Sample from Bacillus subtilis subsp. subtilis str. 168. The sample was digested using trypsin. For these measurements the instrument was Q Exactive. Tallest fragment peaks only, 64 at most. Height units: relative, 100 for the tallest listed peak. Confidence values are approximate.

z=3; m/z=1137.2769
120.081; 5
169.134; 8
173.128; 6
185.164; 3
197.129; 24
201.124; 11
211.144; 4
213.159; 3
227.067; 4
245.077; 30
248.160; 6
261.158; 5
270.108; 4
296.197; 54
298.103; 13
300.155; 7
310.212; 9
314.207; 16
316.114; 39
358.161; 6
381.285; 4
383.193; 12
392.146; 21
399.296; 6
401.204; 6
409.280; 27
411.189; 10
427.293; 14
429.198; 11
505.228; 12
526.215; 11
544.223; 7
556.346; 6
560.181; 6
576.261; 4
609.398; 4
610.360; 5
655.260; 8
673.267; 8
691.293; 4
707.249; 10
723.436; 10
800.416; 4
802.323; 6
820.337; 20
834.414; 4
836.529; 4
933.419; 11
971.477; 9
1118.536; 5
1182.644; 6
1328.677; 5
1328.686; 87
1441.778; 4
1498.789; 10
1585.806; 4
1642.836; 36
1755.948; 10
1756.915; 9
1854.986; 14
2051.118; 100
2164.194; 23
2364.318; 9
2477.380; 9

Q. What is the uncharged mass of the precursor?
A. Using (m/z − 1.00728) × 3, the mass is 3408.809 Da.

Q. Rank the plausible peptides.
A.
1. EDAIDEFIITVIPVVLGSGIPLFHELTNETK | near certain

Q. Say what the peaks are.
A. 2051.118 -> y19, 1328.686 -> y11, 296.197 -> internal PVV, 316.114 -> b3, 1642.836 -> y15, 245.077 -> b2, 409.280 -> internal VIPV, 197.129 -> internal PV, 2164.194 -> y20, 392.146 -> internal DEF, 820.337 -> b7, 314.207 -> internal ITV, 1854.986 -> y17, 427.293 -> internal IITV, 298.103 -> b3-H2O, 505.228 -> internal IDEF, 526.215 -> b5-H2O, 201.124 -> internal TV, 429.198 -> b4, 933.419 -> b8, 411.189 -> b4-H2O, 1498.789 -> y13, 1755.948 -> y16, 971.477 -> y8, 310.212 -> internal VIP, 2364.318 -> y22, 2477.380 -> y23, 655.260 -> b6-H2O, 169.134 -> internal PV-CO, 673.267 -> b6, 544.223 -> b5, 300.155 -> internal DAI, 248.160 -> y2, 1182.644 -> y22++, 173.128 -> internal TV-CO, 802.323 -> b7-H2O, 401.204 -> a4, 358.161 -> internal IDE, 261.158 -> internal FI, 120.081 -> imm F, 1118.536 -> y9, 834.414 -> y7, 211.144 -> internal IP, 1441.778 -> y12, 1585.806 -> y14, 227.067 -> b2-H2O, 185.164 -> internal VI-CO, 213.159 -> internal VI

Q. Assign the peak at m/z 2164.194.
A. What appears at m/z 2164.194 is y20, namely the last 20 residues (IPVVLGSGIPLFHELTNETK), charge 1+.

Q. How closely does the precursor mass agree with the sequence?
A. The expected m/z is 1137.2762, making the error +0.6 ppm.